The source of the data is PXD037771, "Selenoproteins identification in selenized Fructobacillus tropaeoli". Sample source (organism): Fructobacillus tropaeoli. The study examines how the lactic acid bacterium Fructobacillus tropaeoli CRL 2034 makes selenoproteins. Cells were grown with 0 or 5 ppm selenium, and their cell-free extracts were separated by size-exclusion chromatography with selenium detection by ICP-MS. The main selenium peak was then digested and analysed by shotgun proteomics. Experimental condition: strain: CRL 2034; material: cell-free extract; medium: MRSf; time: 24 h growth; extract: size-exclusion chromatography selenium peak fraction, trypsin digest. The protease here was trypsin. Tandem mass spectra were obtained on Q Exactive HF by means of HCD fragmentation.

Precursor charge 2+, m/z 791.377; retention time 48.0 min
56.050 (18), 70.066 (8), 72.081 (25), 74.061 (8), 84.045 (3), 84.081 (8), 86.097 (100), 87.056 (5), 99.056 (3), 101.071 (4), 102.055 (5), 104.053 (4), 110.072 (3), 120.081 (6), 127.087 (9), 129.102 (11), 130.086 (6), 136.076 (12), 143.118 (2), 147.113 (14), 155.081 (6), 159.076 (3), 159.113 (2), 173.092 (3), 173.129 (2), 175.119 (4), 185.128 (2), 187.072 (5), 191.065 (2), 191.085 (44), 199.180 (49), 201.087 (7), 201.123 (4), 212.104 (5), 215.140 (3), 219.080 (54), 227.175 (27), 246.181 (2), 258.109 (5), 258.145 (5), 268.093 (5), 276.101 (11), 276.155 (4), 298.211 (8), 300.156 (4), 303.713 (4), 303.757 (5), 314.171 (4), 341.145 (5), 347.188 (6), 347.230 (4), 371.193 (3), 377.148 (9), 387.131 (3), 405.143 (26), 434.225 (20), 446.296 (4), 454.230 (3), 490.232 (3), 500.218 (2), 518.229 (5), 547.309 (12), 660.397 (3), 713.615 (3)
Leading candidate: M(+15.99)AGELSEGMILSAEK, probability 99%
Modified residues: oxidation on M1 | Formula: C65H112N16O25S2 | Matched intensity: 75% | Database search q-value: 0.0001 | Protein: Methionine--tRNA ligase (metG, A0A3F3HG39) | Position in protein: 646-660 | Species: Fructobacillus tropaeoli | Neutral mass: 1580.739 Da | Order not fixed by the main ion series: M1-A2, S6-M9, S12-A13
Fragment ions: {"84.045": "imm. E-H2O", "84.081": "imm. K-NH3", "86.097": "imm. L/I", "102.055": "imm. E", "104.053": "imm. M", "129.102": "y1-H2O", "130.086": "y1-NH3", "147.113": "y1", "155.081": "b2-CH4SO", "159.076": "SA internal", "173.092": "AE-CO internal", "173.129": "LS-CO internal", "187.072": "GE internal", "191.085": "a2", "199.180": "IL-CO internal", "201.087": "AE internal", "201.123": "LS internal", "212.104": "b3-CH4SO", "219.080": "b2", "227.175": "IL internal", "258.109": "AGE internal", "258.145": "y2-H2O", "276.101": "b3", "276.155": "y2", "300.156": "GEL internal", "341.145": "b4-CH4SO", "371.193": "AGEL internal", "377.148": "a4", "387.131": "b4-H2O", "405.143": "b4", "434.225": "y4", "454.230": "b5-CH4SO", "490.232": "a5", "500.218": "b5-H2O", "518.229": "b5", "547.309": "y5", "660.397": "y6"}